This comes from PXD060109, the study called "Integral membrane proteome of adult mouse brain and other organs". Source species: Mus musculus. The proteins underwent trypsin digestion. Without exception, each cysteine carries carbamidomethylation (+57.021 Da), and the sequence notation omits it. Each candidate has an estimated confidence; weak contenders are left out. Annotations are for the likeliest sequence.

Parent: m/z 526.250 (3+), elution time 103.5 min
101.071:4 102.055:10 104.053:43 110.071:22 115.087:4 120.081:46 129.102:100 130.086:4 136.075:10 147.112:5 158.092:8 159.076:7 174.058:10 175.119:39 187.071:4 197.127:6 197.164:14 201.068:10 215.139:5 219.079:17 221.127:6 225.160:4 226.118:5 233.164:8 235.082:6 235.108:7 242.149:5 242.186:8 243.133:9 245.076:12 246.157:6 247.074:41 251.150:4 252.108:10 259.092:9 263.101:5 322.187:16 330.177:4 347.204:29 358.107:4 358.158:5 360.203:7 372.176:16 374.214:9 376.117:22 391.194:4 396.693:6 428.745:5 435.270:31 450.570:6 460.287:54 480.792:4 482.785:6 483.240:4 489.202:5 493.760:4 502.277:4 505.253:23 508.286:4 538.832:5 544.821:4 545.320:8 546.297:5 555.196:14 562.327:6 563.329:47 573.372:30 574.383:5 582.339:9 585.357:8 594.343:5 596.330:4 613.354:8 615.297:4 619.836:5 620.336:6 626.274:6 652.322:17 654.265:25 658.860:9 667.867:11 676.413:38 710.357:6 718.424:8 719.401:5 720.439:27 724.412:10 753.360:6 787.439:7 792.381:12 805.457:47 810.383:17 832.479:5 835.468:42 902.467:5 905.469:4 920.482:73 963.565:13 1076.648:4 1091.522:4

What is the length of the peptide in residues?
Residue count: 14.

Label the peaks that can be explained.
imm Q at 101.071; imm M at 104.053; imm H at 110.071; imm F at 120.081; y1-NH3+ at 158.092; y1+ at 175.119; b2-NH3+ at 235.082; y2+ at 246.157; b2+ at 252.108; y3+ at 374.214; y7-H2O++ at 396.693; y4+ at 505.253; b5+ at 555.196; y5+ at 652.322; b6+ at 654.265; y7-H2O+ at 792.381; y7+ at 810.383; y8-H2O+ at 905.469

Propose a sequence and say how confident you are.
{"NHMDGVLGTFMQAR": "very high, 99%"}
Probably mixed in: KIEEIKDFLLTAR, charge 3, m/z 525.98; its peaks: b2+ at 242.186; y3+ at 347.204; y4+ at 460.287; y5+ at 573.372; b5+ at 613.354; y6+ at 720.439; y7+ at 835.468; y8+ at 963.565; y9+ at 1076.648